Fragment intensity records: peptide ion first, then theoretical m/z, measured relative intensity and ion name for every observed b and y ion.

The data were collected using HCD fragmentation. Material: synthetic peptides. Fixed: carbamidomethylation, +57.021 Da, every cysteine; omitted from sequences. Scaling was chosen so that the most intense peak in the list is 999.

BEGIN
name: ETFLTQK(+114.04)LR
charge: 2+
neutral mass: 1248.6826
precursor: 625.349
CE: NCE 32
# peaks
175.1190:90 "y1"
231.0975:80 "b2"
288.2030:100 "y2"
378.1660:80 "b3"
380.2272:20 "y5^2"
436.7693:30 "y6^2"
491.2500:10 "b4"
510.3035:30 "y7^2"
530.3409:180 "y3"
658.3995:360 "y4"
759.4471:999 "y5"
872.5312:420 "y6"
1019.5997:270 "y7"
END

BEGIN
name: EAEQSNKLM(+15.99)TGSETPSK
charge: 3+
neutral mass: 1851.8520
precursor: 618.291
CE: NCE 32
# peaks
147.1128:100 "y1"
201.0870:310 "b2"
234.1448:90 "y2"
330.1296:80 "b3"
331.1976:729 "y3"
403.6982:30 "y8^2"
432.2453:290 "y4"
458.1881:30 "b4"
477.2159:60 "y9^2"
533.7579:40 "y10^2"
561.2878:90 "y5"
597.8054:240 "y11^2"
648.3199:280 "y6"
654.8268:340 "y12^2"
698.3428:999 "y13^2"
705.3414:519 "y7"
762.3721:340 "y14^2"
787.3581:30 "b7"
806.3890:739 "y8"
810.3645:40 "b15^2"
826.8934:360 "y15^2"
862.4120:60 "y16^2"
900.4421:50 "b8"
953.4244:250 "y9"
1047.4775:30 "b9"
1066.5085:150 "y10"
1194.6035:30 "y11"
END

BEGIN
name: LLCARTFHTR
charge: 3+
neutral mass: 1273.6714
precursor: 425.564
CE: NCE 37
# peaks
175.1190:999 "y1"
207.1164:90 "y3^2"
227.1754:40 "b2"
276.1666:180 "y2"
409.2250:30 "y6^2"
413.2256:170 "y3"
444.7436:180 "y7^2"
524.7589:889 "y8^2"
550.7871:40 "b9^2"
560.2939:180 "y4"
581.3009:589 "y9^2"
661.3416:320 "y5"
END

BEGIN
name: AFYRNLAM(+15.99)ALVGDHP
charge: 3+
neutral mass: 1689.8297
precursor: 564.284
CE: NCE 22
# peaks
116.0706:30 "y1"
219.1128:100 "b2"
253.1295:40 "y2"
262.6268:30 "y5^2"
319.1689:60 "y6^2"
354.6874:20 "y7^2"
368.1565:40 "y3"
383.2057:130 "b6^2"
418.7243:210 "b7^2"
425.1779:519 "y4"
428.2051:220 "y8^2"
463.7237:50 "y9^2"
492.2420:829 "b8^2"
524.2463:989 "y5"
527.7606:999 "b9^2"
538.2772:20 "b4"
577.2872:20 "y11^2"
584.3026:230 "b10^2"
633.8368:90 "b11^2"
637.3304:250 "y6"
652.3202:30 "b5"
655.3377:50 "y12^2"
662.3475:10 "b12^2"
708.3675:300 "y7"
736.8694:430 "y13^2"
765.4042:110 "b6"
788.3904:40 "b14^2"
810.4036:30 "y14^2"
836.4413:180 "b7"
855.4029:220 "y8"
926.4400:20 "y9"
983.4767:50 "b8"
1054.5139:200 "b9"
1167.5979:40 "b10"
END

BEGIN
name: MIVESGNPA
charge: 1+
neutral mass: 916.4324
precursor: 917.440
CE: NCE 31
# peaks
187.1077:999 "y2"
245.1318:639 "b2"
301.1506:150 "y3"
344.2002:370 "b3"
358.1721:30 "y4"
473.2428:270 "b4"
560.2748:110 "b5"
574.2467:50 "y6"
617.2963:100 "b6"
673.3151:30 "y7"
731.3392:160 "b7"
828.3920:20 "b8"
END

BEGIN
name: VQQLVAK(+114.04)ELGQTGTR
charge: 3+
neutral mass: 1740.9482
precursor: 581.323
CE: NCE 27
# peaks
175.1190:40 "y1"
228.1343:659 "b2"
276.1666:20 "y2"
281.6508:10 "y5^2"
333.1881:140 "y3"
356.1928:300 "b3"
366.7036:30 "y7^2"
431.2249:10 "y8^2"
434.2358:250 "y4"
469.2769:170 "b4"
505.7851:20 "b8^2"
552.2938:300 "y9^2"
562.2944:180 "y5"
568.3453:120 "b5"
587.8124:569 "y10^2"
619.3158:999 "y6"
637.3466:430 "y11^2"
639.3824:60 "b6"
693.8886:330 "y12^2"
732.3999:470 "y7"
757.9179:529 "y13^2"
784.4255:10 "b14^2"
821.9472:60 "y14^2"
861.4424:490 "y8"
881.5203:20 "b7"
1010.5629:30 "b8"
1103.5803:100 "y9"
1174.6174:170 "y10"
1273.6859:70 "y11"
END

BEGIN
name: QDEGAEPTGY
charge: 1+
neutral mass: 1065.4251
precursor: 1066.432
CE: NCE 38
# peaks
182.0812:708 "y1"
239.1026:472 "y2"
244.0928:458 "b2"
340.1503:638 "y3"
373.1354:486 "b3"
430.1569:139 "b4"
437.2031:999 "y4"
501.1940:153 "b5"
630.2366:42 "b6"
END

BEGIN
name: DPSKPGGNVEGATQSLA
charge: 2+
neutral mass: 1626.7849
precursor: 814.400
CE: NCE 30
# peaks
203.1390:259 "y2"
213.0870:345 "b2"
290.1711:136 "y3"
300.1190:691 "b3"
428.2140:506 "b4"
491.2354:99 "b10^2"
519.2773:111 "y5"
519.7462:284 "b11^2"
555.2647:370 "b12^2"
582.2882:136 "b6"
605.7886:296 "b13^2"
669.8179:308 "b14^2"
713.3339:999 "b15^2"
769.8759:222 "b16^2"
852.4210:321 "b9"
981.4636:728 "b10"
1038.4851:247 "b11"
1109.5222:801 "b12"
1200.5854:234 "y13"
1210.5698:407 "b13"
1338.6284:222 "b14"
END

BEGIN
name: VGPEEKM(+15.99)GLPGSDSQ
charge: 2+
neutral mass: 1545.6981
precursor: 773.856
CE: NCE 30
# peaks
147.0764:140 "y1"
234.1084:140 "y2"
349.1354:30 "y3"
383.1925:30 "b4"
493.1889:30 "y5"
590.2416:999 "y6"
640.3301:20 "b6"
657.3057:30 "b13^2"
695.8114:150 "y13^2"
724.3221:40 "y14^2"
844.3869:40 "b8"
957.4710:400 "b9"
1164.5201:30 "y11"
END

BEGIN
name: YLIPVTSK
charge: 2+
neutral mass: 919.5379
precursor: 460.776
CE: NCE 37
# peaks
147.1128:150 "y1"
234.1448:230 "y2"
266.1605:110 "y5^2"
277.1547:569 "b2"
335.1925:799 "y3"
434.2609:120 "y4"
531.3137:999 "y5"
644.3978:340 "y6"
757.4818:40 "y7"
END

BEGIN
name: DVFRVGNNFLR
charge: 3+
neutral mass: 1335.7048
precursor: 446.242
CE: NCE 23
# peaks
215.1026:90 "b2"
288.2030:30 "y2"
435.2714:20 "y3"
488.2778:40 "y8^2"
549.3143:10 "y4"
561.8120:999 "y9^2"
END

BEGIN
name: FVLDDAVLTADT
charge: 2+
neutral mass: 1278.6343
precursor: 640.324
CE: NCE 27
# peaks
120.0655:470 "y1"
235.0925:749 "y2"
247.1441:999 "b2"
306.1296:110 "y3"
360.2282:120 "b3"
407.1772:240 "y4"
475.2551:120 "b4"
520.2613:250 "y5"
590.2820:80 "b5"
619.3297:50 "y6"
661.3192:300 "b6"
760.3876:420 "b7"
873.4716:150 "b8"
974.5193:40 "b9"
1033.5048:30 "y10"
1045.5564:10 "b10"
1160.5834:20 "b11"
END